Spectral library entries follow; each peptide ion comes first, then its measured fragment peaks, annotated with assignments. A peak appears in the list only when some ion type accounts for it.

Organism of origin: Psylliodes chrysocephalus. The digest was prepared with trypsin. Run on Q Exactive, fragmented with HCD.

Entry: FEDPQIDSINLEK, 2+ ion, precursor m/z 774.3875
	120.081 | 100 = F immonium
	129.102 | 14 = y(1)-H2O
	130.086 | 10 = y(1)-NH3
	147.113 | 19 = y(1)
	185.092 | 10 = DP-CO internal
	198.124 | 10 = PQ-CO internal
	201.123 | 4 = SI internal
	213.086 | 8 = DP internal
	217.081 | 4 = ED-CO internal
	226.119 | 54 = PQ internal
	228.135 | 14 = IN internal
	245.077 | 5 = ED internal
	249.123 | 71 = a(2)
	258.144 | 16 = y(2)-H2O
	276.155 | 12 = y(2)
	277.118 | 50 = b(2)
	339.203 | 13 = PQI internal
	341.144 | 17 = DPQ internal
	357.177 | 5 = QID internal
	392.145 | 48 = b(3)
	444.212 | 6 = QIDS internal
	454.231 | 21 = DPQI internal
	486.255 | 4 = y(4)-NH3
	503.282 | 23 = y(4)
	521.286 | 7 = y(9)-H2O^2+
	570.305 | 18 = y(10)-NH3^2+
	578.814 | 84 = y(10)^2+
	616.363 | 4 = y(5)
	617.260 | 8 = b(5)
	636.332 | 10 = y(11)^2+
	703.398 | 22 = y(6)
	730.337 | 9 = b(6)
	818.426 | 59 = y(7)
	931.507 | 58 = y(8)
	1042.544 | 11 = y(9)-NH3
	1059.565 | 14 = y(9)
	1156.621 | 55 = y(10)
	1271.643 | 20 = y(11)
Reliability: 90%